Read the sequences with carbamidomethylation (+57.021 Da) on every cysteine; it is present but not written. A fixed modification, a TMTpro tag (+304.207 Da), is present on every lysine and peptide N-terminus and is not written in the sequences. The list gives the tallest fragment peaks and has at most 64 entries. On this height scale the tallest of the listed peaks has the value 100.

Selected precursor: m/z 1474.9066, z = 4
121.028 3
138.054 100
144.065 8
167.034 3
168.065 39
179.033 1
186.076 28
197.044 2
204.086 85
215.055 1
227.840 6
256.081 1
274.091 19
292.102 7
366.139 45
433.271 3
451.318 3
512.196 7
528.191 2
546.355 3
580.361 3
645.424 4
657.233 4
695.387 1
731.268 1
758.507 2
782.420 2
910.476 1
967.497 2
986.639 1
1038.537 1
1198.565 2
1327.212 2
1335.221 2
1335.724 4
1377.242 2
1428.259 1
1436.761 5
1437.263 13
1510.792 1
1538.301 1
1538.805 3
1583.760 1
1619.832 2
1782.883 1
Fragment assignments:
- 138.05: HexNAc fragment
- 144.07: HexNAc fragment
- 168.07: HexNAc-2H2O
- 186.08: HexNAc-H2O
- 204.09: HexNAc
- 274.09: NeuAc-H2O
- 292.10: NeuAc
- 366.14: HexHexNAc
- 433.27: b(1)
- 451.32: y(1)
- 512.20: HexHexNAcFuc
- 528.19: Hex2HexNAc
- 546.36: b(2)
- 580.36: y(2)
- 645.42: b(3)
- 657.23: HexHexNAcNeuAc
- 695.39: y(3)
- 758.51: b(4)
- 782.42: y(4)
- 910.48: y(6)
- 967.50: y(7)
- 1038.54: y(8)
- 1198.57: y(9)
- 1335.22: Y0++
- 1335.72: Y0++ 13C
- 1436.76: Y1++
- 1437.26: Y1++ 13C
- 1538.30: Y2++
- 1538.81: Y2++ 13C
- 1583.76: y(13)
Peptide: QLVLNLTGNTLCAGGASDEK with an N-glycan of about 3227 Da, composition not settled (prob. 90%)
Measured neutral mass: 5895.597 Da

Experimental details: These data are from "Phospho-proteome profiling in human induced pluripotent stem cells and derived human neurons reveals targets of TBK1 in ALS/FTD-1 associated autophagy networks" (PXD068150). Species: Homo sapiens. Recorded for this sample: method: TMTpro 18-plex, Orbitrap HCD MS2. Protease used: trypsin. Ion dissociation was performed by HCD.